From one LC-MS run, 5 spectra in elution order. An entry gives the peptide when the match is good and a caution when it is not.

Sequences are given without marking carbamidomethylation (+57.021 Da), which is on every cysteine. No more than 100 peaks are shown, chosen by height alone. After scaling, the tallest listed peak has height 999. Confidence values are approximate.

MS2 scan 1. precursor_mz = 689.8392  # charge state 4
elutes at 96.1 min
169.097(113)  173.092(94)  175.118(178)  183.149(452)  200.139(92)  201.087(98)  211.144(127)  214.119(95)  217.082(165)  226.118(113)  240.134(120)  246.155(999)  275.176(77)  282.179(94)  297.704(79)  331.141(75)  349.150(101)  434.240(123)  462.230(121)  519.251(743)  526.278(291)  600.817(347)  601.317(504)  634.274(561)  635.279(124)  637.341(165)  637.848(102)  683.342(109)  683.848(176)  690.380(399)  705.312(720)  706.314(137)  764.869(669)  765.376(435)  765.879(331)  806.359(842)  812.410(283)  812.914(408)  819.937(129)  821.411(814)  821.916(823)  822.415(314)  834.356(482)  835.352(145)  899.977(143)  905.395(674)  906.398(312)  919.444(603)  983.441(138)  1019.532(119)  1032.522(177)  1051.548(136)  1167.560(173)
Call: TGTITHGKPQQTDYLPIAEADGTDAR
Estimated probability: 90%
Source protein: P-type Zn(2+) transporter (PA3690, Q9HXV0)
Species: Pseudomonas aeruginosa
Order not shown by the fragments: T1-D13, P16-I17, T23-D24
Peak identities: y1 +R at 175.118 | y2 +A at 246.155 | y4 +TD at 462.230 | y5 +G at 519.251 | y6 +D at 634.274 | y7 +A at 705.312 | y8 +E at 834.356 | y9 +A at 905.395 | b13(2+) at 683.342 | b14(2+) +Y at 764.869 | b15(2+) +L at 821.411 | b15-H2O(2+) at 812.410 | int. AE-CO at 173.092 | int. LP-CO at 183.149 | int. AE at 201.087 | int. LP at 211.144 | int. TD at 217.082 | int. PQ at 226.118 | int. PIA at 282.179 | y6 iso1 at 635.279 | b13(2+) iso1 at 683.848 | y7 iso1 at 706.314 | b14(2+) iso1 at 765.376 | b14(2+) iso2 at 765.879 | b15-H2O(2+) iso1 at 812.914 | b15(2+) iso1 at 821.916 | b15(2+) iso2 at 822.415 | y8 iso1 at 835.352 | y9 iso1 at 906.398
Probably co-isolated: FSNLLSEENTAR [z=2] - b3 at 349.150 | y7 at 806.359 | y8 at 919.444 | y9 at 1032.522

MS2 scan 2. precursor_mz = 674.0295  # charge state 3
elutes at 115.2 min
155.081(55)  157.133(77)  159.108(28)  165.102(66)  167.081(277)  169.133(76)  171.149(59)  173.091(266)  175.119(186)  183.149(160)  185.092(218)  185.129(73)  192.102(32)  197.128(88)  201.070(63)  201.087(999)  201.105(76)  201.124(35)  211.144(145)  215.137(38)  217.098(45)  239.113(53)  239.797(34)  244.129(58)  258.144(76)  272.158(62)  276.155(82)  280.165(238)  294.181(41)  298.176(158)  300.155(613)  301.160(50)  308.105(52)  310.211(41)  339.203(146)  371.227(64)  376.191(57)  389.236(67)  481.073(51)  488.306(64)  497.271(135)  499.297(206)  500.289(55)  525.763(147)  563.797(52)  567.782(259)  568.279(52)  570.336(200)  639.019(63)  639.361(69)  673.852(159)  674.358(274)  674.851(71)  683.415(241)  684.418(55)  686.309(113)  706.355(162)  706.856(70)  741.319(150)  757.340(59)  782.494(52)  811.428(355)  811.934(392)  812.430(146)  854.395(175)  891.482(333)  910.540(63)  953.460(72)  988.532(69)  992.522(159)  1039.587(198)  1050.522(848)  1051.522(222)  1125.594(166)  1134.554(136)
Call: AEVVPISAQHGTNLDVLEK
Estimated probability: 99%
Source protein: GTPase Era (era, Q9XCX8)
Species: Pseudomonas aeruginosa
Order not shown by the fragments: A1-E2, P5-I6, S7-Q9, G11-D15, E18-K19
Peak identities: y2 +EK at 276.155 | y3 +L at 389.236 | y4 +V at 488.306 | y9 at 988.532 | y10 +H at 1125.594 | y13(2+) +SAQ at 706.355 | y15(2+) +PI at 811.428 | b2 +AE at 201.087 | b3 +V at 300.155 | y2-H2O at 258.144 | y3-H2O at 371.227 | a2 at 173.091 | a3 at 272.158 | int. PIS-H2O at 280.165 | int. PIS at 298.176 | int. VPI at 310.211 | int. PISAQ at 497.271 | b3 iso1 at 301.160 | y13(2+) iso1 at 706.856 | y15(2+) iso1 at 811.934 | y15(2+) iso2 at 812.430

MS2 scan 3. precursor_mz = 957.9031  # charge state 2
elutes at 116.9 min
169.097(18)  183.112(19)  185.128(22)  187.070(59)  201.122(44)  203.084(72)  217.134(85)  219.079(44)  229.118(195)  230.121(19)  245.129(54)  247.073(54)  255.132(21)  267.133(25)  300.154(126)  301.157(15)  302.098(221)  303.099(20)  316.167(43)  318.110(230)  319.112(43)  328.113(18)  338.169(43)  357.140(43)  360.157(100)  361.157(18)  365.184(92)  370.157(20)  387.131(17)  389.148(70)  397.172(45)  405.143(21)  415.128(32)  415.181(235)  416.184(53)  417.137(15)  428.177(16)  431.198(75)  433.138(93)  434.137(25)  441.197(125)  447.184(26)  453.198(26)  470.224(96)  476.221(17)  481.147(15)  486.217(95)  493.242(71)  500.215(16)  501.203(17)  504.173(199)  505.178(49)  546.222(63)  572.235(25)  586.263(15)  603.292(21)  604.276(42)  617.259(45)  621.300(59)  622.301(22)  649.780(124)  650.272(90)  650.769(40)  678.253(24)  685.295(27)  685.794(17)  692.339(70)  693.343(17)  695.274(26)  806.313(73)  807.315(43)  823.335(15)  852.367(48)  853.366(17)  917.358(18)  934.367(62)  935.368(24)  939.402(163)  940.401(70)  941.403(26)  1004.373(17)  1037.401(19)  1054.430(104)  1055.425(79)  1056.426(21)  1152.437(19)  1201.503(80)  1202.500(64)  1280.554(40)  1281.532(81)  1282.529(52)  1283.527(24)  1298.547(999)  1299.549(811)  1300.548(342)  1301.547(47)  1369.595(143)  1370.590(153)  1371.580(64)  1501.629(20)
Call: LDADMAPFDSCAQQSMK
Estimated probability: 99%
Source protein: Probable sugar-binding periplasmic protein (PA3190, Q9HZ48)
Species: Pseudomonas aeruginosa
Order not shown by the fragments: L1-D2, S15-K17
Peak identities: y3 +SMK at 365.184 | y4 +Q at 493.242 | y5 +Q at 621.300 | y6 +A at 692.339 | y7 +C at 852.367 | y8 +S at 939.402 | y9 +D at 1054.430 | y10 +F at 1201.503 | y11 +P at 1298.547 | y11(2+) at 649.780 | y12 +A at 1369.595 | y12(2+) at 685.295 | b2 +LD at 229.118 | b3 +A at 300.154 | b4 +D at 415.181 | b5 +M at 546.222 | b6 +A at 617.259 | y4-NH3 at 476.221 | y5-H2O at 603.292 | y5-NH3 at 604.276 | y9-NH3 at 1037.401 | y11-NH3 at 1281.532 | b4-H2O at 397.172 | a2 at 201.122 | int. AP at 169.097 | int. DA at 187.070 | int. MA at 203.084 | int. PF-CO at 217.134 | int. SM at 219.079 | int. PF at 245.129 | int. DM at 247.073 | int. DAD at 302.098 | int. APF at 316.167 | int. ADM at 318.110 | int. PFD at 360.157 | int. ADMA at 389.148 | int. DADM at 433.138 | int. PFDS at 447.184 | int. PFDSCA at 678.253 | b2 iso1 at 230.121 | b3 iso1 at 301.157 | int. DAD iso1 at 303.099 | int. ADM iso1 at 319.112 | int. PFD iso1 at 361.157 | b4 iso1 at 416.184 | y5 iso1 at 622.301 | y12(2+) iso1 at 685.794 | y6 iso1 at 693.343 | y7 iso1 at 853.366 | y8 iso1 at 940.401 | y8 iso2 at 941.403 | y9 iso1 at 1055.425 | y9 iso2 at 1056.426 | y10 iso1 at 1202.500 | y11-NH3 iso1 at 1282.529 | y11-NH3 iso2 at 1283.527 | y11 iso1 at 1299.549 | y11 iso2 at 1300.548 | y11 iso3 at 1301.547 | y12 iso1 at 1370.590

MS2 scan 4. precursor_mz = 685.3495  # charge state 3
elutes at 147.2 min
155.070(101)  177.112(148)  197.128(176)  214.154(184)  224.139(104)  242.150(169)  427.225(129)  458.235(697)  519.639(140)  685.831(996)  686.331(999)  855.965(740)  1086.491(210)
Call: QLIGISNEIADSAFHPEGR
Estimated probability: 60%
Peak identities: y4 at 458.235 | y10 at 1086.491 | b2 +QL at 242.150 | b2-H2O at 224.139 | a2 at 214.154

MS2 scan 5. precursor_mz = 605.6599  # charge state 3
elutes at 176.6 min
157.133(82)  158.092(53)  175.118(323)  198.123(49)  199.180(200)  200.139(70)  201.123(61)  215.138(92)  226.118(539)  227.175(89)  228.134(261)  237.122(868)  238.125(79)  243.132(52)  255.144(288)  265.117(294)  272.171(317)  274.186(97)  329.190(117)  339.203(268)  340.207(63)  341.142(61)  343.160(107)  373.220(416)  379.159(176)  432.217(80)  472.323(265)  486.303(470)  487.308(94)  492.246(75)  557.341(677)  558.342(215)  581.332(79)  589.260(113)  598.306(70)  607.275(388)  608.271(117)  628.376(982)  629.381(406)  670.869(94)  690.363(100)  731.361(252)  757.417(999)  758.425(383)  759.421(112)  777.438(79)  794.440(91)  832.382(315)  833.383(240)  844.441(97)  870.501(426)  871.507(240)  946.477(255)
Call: TYNLDPQLLEAAITPR
Estimated probability: 99%
Source protein: UDP-2-acetamido-2-deoxy-3-oxo-D-glucuronate aminotransferase (wbpE, Q9HZ76)
Species: Pseudomonas aeruginosa
Order not shown by the fragments: T1-Y2, P6-Q7
Peak identities: y1 +R at 175.118 | y2 +P at 272.171 | y3 +T at 373.220 | y4 +I at 486.303 | y5 +A at 557.341 | y6 +A at 628.376 | y7 +E at 757.417 | y8 +L at 870.501 | b2 +TY at 265.117 | b3 +N at 379.159 | b4 +L at 492.246 | b5 +D at 607.275 | b7 +PQ at 832.382 | y1-NH3 at 158.092 | y2-NH3 at 255.144 | b5-H2O at 589.260 | a2 at 237.122 | int. PQ-CO at 198.123 | int. LL-CO at 199.180 | int. NL-CO at 200.139 | int. IT at 215.138 | int. PQ at 226.118 | int. LL at 227.175 | int. NL at 228.134 | int. LE at 243.132 | int. PQL at 339.203 | int. DPQ at 341.142 | int. NLD at 343.160 | a2 iso1 at 238.125 | int. PQL iso1 at 340.207 | y4 iso1 at 487.308 | y5 iso1 at 558.342 | y6 iso1 at 629.381 | y7 iso1 at 758.425 | y7 iso2 at 759.421 | b7 iso1 at 833.383 | y8 iso1 at 871.507

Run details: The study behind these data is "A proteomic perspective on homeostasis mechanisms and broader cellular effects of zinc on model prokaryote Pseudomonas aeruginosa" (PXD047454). Species sampled: Pseudomonas aeruginosa PAO1. Cell pellets lysed in HEPES/SDS, benzonase, DTT/iodoacetamide, magnetic bead (SP3-like) clean-up, trypsin digestion; C18 nanoLC 240-min gradient on Q Exactive, DDA top10 and DIA 24 m/z windows. Experimental condition: material: cells; medium: M9 minimal medium; time: 16 h (mid-log phase). enzyme=trypsin. Instrument for these spectra: Q Exactive.